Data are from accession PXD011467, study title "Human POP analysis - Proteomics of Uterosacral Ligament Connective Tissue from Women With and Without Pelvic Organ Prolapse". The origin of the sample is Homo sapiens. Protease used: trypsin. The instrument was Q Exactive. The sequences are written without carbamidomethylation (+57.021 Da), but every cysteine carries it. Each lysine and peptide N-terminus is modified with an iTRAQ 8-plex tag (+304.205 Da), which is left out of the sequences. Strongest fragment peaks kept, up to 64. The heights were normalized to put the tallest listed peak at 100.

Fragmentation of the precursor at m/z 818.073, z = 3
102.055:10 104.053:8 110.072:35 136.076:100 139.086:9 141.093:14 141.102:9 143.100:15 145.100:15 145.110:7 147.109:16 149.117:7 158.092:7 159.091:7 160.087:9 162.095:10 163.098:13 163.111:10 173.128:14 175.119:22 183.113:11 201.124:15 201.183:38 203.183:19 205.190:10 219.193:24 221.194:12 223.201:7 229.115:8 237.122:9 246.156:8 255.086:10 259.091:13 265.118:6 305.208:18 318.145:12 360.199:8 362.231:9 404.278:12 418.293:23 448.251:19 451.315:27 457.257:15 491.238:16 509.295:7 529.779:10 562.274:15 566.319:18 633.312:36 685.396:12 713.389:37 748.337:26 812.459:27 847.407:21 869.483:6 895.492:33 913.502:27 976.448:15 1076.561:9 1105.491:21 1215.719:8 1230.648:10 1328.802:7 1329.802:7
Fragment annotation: y1 +R at 175.119 | y2 +A at 246.156 | y3 +N at 360.199 | y4 +M at 491.238 | y5 +A at 562.274 | y6 +A at 633.312 | y7 +D at 748.337 | y8 +V at 847.407 | y9 +E at 976.448 | y10 +E at 1105.491 | b1 +G at 362.231 | b2 +F at 509.295 | b3 +G at 566.319 | b4 +F at 713.389 | b5 +V at 812.459 | b6 +T at 913.502 | b7 +Y at 1076.561 | y1-NH3 at 158.092 | b6-H2O at 895.492 | b9-H2O at 1230.648 | a4 at 685.396 | int(VT-CO) at 173.128 | int(VT-H2O) at 183.113 | int(VT) at 201.124 | int(VE) at 229.115 | int(TY-CO) at 237.122 | int(EE) at 259.091 | int(TY) at 265.118 | imm. E at 102.055 | imm. M at 104.053 | imm. Y at 136.076
Possible peptides: {"GFGFVTYATVEEVDAAMNAR": "confident"}
Modifications: only the fixed ones
Share of listed intensity explained: 56%
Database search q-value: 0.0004
Precursor neutral mass: 2451.197 Da
Residues whose order the peaks leave open: A8-V10